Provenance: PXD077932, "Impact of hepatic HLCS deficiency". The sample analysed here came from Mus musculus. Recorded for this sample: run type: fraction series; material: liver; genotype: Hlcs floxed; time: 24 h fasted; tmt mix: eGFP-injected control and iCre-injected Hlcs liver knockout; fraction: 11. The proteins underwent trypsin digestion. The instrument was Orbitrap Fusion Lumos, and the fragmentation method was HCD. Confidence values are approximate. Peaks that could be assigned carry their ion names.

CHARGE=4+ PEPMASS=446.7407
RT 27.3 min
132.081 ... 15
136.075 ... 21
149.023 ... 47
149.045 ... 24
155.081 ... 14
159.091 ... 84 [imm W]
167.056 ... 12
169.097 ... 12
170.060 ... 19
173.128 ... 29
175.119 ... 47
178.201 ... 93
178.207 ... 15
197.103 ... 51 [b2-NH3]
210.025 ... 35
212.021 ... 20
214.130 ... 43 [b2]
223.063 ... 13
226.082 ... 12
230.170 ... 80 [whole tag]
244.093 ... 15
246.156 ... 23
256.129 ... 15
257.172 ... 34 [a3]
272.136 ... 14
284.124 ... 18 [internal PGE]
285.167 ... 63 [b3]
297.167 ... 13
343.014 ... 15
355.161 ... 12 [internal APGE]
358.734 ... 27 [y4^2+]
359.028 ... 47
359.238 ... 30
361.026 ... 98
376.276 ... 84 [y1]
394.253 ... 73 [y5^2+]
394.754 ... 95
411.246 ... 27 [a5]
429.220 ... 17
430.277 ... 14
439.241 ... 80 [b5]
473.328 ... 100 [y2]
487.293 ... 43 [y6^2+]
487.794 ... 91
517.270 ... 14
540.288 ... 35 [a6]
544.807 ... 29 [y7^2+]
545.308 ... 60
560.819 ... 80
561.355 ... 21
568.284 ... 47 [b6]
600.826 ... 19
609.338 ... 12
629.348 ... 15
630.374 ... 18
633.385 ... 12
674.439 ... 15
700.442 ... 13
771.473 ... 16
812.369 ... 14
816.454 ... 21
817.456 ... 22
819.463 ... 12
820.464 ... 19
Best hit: GRAPGEQDWASRPK[+229.1629]
Probability: 99%
Competing matches: nothing close
Modifications: a TMT 6/10/11-plex tag on K14
Molecular formula: C74[13C]4H123N24[15N]O23
Calculated mass: 1782.9328 Da
Error: +0.5 ppm
Intensity explained: 42%
Bond coverage: 10 of 13
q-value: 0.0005
Species: Mus musculus
Neutral mass: 1782.934 Da
Order not shown by the fragments: G1-R2, P4-G5, S11-R12